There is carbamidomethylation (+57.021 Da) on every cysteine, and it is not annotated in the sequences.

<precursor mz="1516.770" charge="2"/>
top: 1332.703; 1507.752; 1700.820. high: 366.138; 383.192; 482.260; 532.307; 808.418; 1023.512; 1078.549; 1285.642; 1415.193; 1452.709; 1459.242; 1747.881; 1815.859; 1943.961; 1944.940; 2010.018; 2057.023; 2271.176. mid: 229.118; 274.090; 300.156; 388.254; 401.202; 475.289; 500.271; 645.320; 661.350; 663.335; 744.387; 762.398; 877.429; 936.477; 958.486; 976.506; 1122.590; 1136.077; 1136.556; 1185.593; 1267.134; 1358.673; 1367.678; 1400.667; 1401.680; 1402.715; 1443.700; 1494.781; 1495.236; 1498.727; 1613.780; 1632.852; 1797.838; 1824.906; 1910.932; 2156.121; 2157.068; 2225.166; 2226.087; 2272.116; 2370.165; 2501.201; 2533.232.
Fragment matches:
mz,ion
1507.752,precursor-H2O^2
1700.820,y16
1332.703,b12
482.260,b5-H2O
1815.859,y17
532.307,y6
1078.549,y20^2
1285.642,y12
1023.512,y10
1747.881,b16
1459.242,y27^2
1943.961,y18
1415.193,b26^2
383.192,b4-H2O
2010.018,b18
2057.023,y19
808.418,y8
2156.121,y20
2501.201,b22
2533.232,y23
661.350,y7
500.271,b5
877.429,b8
663.335,b6
401.202,b4
1267.134,y23^2
976.506,b9
744.387,b7-H2O
1358.673,b25^2
1443.700,b27^2
958.486,b9-H2O
645.320,b6-H2O
1613.780,y15
2370.165,y22
762.398,b7
1632.852,b15
300.156,b3
1402.715,y26^2
1797.838,y17-H2O
475.289,y5
1185.593,y22^2
936.477,y9
229.118,b2
1910.932,b17
1122.590,y11
1400.667,y13
388.254,y4
1136.077,y21^2
Leading candidate: DLATVYVDVLKDSGRDYVSQFEGSALGK (prob. 99%)
Calculated monoisotopic mass: 3031.5138 Da; Bonds covered: 26 of 27; Taxon: Homo sapiens; Observed mass: 3031.525 Da

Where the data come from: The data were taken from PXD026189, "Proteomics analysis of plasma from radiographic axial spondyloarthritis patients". This sample is of Homo sapiens origin. Sample details: material: depleted plasma; treatment: adalimumab; clinical group: axial spondyloarthritis, non-responder. Peptides were produced with trypsin as the protease. Measurements were performed with Q Exactive HF as the instrument.